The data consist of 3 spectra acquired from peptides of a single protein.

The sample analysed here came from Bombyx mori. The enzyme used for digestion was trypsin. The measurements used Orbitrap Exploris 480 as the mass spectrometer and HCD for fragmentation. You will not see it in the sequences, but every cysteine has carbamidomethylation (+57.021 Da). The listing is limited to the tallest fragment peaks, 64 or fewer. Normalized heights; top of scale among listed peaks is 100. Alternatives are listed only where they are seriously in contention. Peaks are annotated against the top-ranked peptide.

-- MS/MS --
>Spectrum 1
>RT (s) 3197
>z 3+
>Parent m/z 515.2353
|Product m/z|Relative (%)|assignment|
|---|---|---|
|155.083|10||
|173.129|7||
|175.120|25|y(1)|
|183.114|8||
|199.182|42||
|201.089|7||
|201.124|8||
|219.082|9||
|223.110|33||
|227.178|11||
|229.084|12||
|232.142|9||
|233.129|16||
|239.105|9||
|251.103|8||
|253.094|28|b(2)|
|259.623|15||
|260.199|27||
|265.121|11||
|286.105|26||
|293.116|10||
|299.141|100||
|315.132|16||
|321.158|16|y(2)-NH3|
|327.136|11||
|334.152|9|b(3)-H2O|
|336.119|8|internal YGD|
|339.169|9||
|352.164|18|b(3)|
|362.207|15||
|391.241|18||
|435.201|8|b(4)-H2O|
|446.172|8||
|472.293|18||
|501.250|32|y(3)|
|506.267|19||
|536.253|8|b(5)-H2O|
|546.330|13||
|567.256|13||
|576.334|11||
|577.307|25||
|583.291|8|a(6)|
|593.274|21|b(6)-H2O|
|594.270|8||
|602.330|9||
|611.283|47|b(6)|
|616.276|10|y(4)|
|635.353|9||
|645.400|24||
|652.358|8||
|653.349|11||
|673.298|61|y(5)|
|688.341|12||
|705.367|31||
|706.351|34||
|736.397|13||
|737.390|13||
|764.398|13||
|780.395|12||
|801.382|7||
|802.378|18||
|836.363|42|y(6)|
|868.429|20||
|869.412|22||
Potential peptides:
- HDVTTGPYGDYYR (almost certain)

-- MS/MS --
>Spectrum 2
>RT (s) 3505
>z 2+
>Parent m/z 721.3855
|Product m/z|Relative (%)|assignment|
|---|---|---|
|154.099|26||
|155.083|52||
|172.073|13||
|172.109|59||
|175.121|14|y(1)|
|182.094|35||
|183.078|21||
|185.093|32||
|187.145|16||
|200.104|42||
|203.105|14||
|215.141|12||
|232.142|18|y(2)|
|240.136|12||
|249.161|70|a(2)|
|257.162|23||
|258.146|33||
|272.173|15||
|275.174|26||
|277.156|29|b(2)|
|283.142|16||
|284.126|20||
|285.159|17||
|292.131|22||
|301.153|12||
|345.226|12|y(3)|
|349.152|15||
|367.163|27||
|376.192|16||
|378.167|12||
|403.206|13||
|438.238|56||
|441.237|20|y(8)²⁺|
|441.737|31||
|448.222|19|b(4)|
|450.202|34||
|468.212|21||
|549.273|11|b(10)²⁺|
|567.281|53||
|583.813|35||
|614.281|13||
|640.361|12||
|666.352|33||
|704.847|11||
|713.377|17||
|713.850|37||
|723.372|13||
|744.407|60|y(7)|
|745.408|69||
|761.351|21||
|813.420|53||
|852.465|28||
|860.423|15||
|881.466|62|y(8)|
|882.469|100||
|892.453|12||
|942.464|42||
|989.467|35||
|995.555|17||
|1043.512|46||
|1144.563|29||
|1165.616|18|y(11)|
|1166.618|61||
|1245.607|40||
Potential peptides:
- YIGNIHGNEVLGR (almost certain)

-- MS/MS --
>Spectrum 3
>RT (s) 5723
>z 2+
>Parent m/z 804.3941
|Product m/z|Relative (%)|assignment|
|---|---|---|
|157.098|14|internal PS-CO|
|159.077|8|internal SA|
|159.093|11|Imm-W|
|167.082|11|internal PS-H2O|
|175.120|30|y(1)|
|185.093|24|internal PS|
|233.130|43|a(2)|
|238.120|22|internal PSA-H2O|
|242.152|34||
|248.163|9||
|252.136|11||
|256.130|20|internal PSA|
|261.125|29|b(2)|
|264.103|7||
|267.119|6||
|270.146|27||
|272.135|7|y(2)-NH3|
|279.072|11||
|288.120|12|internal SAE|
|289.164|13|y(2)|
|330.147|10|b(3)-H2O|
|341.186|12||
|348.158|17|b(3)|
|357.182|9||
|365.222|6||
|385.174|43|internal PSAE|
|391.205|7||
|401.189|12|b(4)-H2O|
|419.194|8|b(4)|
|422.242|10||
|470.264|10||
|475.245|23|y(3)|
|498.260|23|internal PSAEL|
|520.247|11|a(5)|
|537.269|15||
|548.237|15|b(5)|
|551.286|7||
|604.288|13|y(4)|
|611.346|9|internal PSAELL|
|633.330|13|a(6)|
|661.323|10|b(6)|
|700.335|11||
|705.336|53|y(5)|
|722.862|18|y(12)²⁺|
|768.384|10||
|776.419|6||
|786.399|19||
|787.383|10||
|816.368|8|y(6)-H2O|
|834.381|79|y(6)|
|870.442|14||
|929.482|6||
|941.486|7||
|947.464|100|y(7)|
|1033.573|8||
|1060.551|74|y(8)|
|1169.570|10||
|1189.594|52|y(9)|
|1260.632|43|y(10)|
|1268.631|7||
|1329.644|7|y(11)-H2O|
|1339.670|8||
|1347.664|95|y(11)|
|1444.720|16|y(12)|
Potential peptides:
- YPSAELLETEWNR (almost certain)

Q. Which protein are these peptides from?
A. Peptidase M14 domain-containing protein (101740426, A0A8R2R947).

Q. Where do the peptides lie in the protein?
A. YIGNIHGNEVLGR (80-92), YPSAELLETEWNR (321-333), HDVTTGPYGDYYR (380-392).

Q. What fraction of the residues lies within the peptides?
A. Together they cover 39 out of 483 residues (8%).